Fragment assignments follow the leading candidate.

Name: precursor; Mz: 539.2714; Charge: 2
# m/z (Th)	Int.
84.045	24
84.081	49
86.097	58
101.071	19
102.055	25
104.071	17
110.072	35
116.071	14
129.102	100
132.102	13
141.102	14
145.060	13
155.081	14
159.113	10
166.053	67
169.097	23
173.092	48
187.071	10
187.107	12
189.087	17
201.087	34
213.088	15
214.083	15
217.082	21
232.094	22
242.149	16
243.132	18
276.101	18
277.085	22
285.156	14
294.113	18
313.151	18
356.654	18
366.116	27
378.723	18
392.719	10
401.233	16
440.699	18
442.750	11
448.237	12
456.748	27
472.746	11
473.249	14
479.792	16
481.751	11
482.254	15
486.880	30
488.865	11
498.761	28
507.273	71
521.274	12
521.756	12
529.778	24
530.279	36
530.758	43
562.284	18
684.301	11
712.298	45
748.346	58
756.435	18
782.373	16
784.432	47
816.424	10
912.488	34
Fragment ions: 166.053 -> y1 +M[+15.9949], 294.113 -> y2 +Q, 784.432 -> b7, 392.719 -> b7^2, 912.488 -> b8 +Q, 456.748 -> b8^2, 276.101 -> y2-H2O, 277.085 -> y2-NH3, 448.237 -> b8-NH3^2, 756.435 -> a7, 507.273 -> precursor-CH4SO^2, 530.758 -> precursor-NH3^2, 242.149 -> int(AGL), 84.045 -> E-H2O immonium, 84.081 -> K-NH3 immonium, 86.097 -> L/I immonium, 101.071 -> Q immonium, 102.055 -> E immonium
Peptide: REKEAGLQM[+15.9949], probable
Modifications: oxidation on M9
Error: -0.2 ppm
Share of listed intensity explained: 37%
Bonds covered: 2 of 8
Protein match: Ubiquitin conjugation factor E4 A (UBE4A, Q14139)
Residues: 830-838
Organism: Homo sapiens

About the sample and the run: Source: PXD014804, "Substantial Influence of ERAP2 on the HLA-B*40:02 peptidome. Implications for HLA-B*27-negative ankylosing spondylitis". Source organism: Homo sapiens. The sample: strain: HMy2.C1R transfected with HLA-B*40:02; material: B lymphoblastoid cells; extract: HLA class I-bound peptides (W6/32 immunoaffinity, acid elution). These are peptides measured without any protease digest. Note that the data were acquired on Q Exactive with HCD fragmentation.